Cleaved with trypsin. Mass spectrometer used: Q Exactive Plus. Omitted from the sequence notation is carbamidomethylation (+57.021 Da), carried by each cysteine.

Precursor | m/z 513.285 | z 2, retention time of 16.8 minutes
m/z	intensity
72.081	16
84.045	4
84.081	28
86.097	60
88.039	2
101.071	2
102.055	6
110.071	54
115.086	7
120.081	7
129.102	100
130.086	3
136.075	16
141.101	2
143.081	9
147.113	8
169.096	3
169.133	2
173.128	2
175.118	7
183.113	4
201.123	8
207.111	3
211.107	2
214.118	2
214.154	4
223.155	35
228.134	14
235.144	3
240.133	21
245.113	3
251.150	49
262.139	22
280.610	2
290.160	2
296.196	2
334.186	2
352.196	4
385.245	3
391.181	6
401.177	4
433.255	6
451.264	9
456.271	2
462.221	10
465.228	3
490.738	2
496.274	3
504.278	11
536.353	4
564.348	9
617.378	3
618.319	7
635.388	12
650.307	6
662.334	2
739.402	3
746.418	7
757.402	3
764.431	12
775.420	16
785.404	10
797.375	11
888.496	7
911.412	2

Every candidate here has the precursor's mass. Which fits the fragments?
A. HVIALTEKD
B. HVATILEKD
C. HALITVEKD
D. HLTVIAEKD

D fits best. b and y ion matches: 5 for A, 5 for B, 5 for C and 11 for D.

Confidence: 99%
What each peak is: 262.14 [y2], 391.18 [y3], 462.22 [y4], 775.42 [y7], 888.50 [y8], 251.15 [b2], 352.20 [b3], 451.26 [b4], 564.35 [b5], 635.39 [b6], 764.43 [b7], 245.11 [y2-NH3], 757.40 [y7-H2O], 334.19 [b3-H2O], 433.26 [b4-H2O], 617.38 [b6-H2O], 746.42 [b7-H2O], 223.16 [a2], 536.35 [a5], 504.28 [p-H2O²⁺], 173.13 [internal TV-CO], 183.11 [internal TV-H2O], 201.12 [internal TV], 385.25 [internal TVIA], 72.08 [immonium V], 84.05 [immonium E-H2O], 84.08 [immonium K-NH3], 86.10 [immonium L/I], 88.04 [immonium D], 102.06 [immonium E], 110.07 [immonium H]